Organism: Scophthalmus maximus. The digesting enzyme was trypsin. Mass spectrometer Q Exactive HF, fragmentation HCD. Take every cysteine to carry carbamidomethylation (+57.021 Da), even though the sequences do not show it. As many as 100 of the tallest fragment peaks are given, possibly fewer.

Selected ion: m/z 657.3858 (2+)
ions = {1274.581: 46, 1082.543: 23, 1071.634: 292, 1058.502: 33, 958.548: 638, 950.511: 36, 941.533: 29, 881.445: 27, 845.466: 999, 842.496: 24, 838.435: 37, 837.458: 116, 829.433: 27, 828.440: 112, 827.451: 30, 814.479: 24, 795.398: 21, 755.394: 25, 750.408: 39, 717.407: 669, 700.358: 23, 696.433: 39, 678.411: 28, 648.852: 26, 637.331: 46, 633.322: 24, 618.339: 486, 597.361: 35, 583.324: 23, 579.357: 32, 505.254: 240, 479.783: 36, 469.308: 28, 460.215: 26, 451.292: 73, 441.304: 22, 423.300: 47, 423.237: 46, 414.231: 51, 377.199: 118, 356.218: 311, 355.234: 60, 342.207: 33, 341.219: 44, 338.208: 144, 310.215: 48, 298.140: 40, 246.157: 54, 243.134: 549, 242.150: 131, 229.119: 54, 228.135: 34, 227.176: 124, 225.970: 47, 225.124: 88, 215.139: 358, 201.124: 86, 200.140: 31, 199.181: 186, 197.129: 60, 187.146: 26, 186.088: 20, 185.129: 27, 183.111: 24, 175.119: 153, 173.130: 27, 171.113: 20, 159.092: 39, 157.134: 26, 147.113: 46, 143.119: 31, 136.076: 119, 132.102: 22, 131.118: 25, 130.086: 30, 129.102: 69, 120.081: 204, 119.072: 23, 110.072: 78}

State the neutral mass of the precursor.
By the relation M = (m/z − 1.00728) × 2, M is 1312.757 Da.

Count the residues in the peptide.
Length: 11 residues.

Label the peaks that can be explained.
y1 (175.119), internal-LL-CO (199.181), internal-QV-CO (200.140), a2 (215.139), b2-H2O (225.124), internal-LL (227.176), internal-QV (228.135), internal-LQ (242.150), b2 (243.134), y2 (246.157), b3-H2O (338.208), internal-LQV (341.219), internal-LLQ (355.234), b3 (356.218), y3 (377.199), y7++ (423.237), b4-H2O (451.292), y8++ (479.783), y4 (505.254), b5 (597.361), y5 (618.339), b6 (696.433), y6 (717.407), y7-NH3 (828.440), y7 (845.466), y8 (958.548), y9 (1071.634)

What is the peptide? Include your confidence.
ELLLQVLQMAR, secure, 99%

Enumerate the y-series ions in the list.
y1, y2, y3, y4, y5, y6, y7, y8 and y9.